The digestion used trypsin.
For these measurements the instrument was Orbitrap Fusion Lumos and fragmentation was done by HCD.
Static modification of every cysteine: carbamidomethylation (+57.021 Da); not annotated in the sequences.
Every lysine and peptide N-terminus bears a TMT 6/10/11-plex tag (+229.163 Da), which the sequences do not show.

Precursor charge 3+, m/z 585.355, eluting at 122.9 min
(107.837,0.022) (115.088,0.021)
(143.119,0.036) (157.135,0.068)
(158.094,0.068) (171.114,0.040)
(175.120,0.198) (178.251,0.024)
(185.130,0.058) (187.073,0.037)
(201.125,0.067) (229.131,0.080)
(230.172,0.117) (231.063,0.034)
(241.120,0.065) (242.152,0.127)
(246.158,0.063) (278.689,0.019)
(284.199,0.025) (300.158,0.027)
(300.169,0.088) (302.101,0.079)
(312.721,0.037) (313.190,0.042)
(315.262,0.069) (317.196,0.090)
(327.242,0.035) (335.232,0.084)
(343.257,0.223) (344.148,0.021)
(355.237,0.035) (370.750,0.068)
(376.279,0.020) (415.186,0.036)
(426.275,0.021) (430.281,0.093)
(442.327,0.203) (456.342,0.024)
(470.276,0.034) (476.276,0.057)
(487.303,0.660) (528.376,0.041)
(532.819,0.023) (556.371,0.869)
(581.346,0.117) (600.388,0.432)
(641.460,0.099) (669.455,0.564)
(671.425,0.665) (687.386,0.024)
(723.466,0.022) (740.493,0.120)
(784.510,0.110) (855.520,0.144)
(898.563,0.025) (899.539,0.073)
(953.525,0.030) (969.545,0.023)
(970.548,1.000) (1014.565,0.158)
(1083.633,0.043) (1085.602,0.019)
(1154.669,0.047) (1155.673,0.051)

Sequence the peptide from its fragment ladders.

Precursor m/z 585.355 at 3+ works out to 1753.043 Da neutral mass.

In the y series, reading runs from the C-terminus and begins at water plus a proton (19.018):
y1 175.120: +156.102 = R
y2 246.158: +71.038 = A
y3 317.196: +71.038 = A
y4 430.281: +113.085 = L/I
y5 487.303: +57.022 = G
y6 600.388: +113.085 = L/I
y7 671.425: +71.037 = A
y8 784.510: +113.085 = L/I
y9 899.539: +115.029 = D
y10 1014.565: +115.026 = D
y11 1085.602: +71.037 = A
Interval from the last y ion to the full peptide (MH+): 668.45 = residues left unassigned

b series, N-terminal residue first, counted from a proton (1.007):
b1 343.257: +342.250 = L/I with the terminal +229.16
b2 442.327: +99.070 = V
b3 556.371: +114.044 = N
b4 669.455: +113.084 = L/I
b5 740.493: +71.038 = A
b6 855.520: +115.027 = D
b7 970.548: +115.028 = D
b8 1083.633: +113.085 = L/I
b9 1154.669: +71.036 = A

So the match is IVNLADDIALGLAAR, and its mass works out to 1753.030 Da. Note that the steps do not separate L from I.

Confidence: 0.99
Fragment matches: 175.120 = y1 | 246.158 = y2 | 317.196 = y3 | 430.281 = y4 | 487.303 = y5 | 600.388 = y6 | 671.425 = y7 | 784.510 = y8 | 899.539 = y9 | 1014.565 = y10 | 1085.602 = y11 | 343.257 = b1 | 442.327 = b2 | 556.371 = b3 | 669.455 = b4 | 740.493 = b5 | 855.520 = b6 | 970.548 = b7 | 1083.633 = b8 | 1154.669 = b9 | 158.094 = y1-NH3 | 229.131 = y2-NH3 | 300.169 = y3-NH3 | 470.276 = y5-NH3 | 723.466 = b5-NH3 | 953.525 = b7-NH3 | 315.262 = a1 | 528.376 = a3 | 641.460 = a4 | 143.119 = internal LG-CO | 157.135 = internal LA-CO | 171.114 = internal LG | 185.130 = internal LA | 187.073 = internal AD | 231.063 = internal DD | 242.152 = internal ALG | 284.199 = internal LGL | 300.158 = internal LAD | 302.101 = internal ADD | 313.190 = internal GLAA | 344.148 = internal DDI | 355.237 = internal IALG | 415.186 = internal LADD | 230.172 = intact tag | 1155.673 = b9 M+1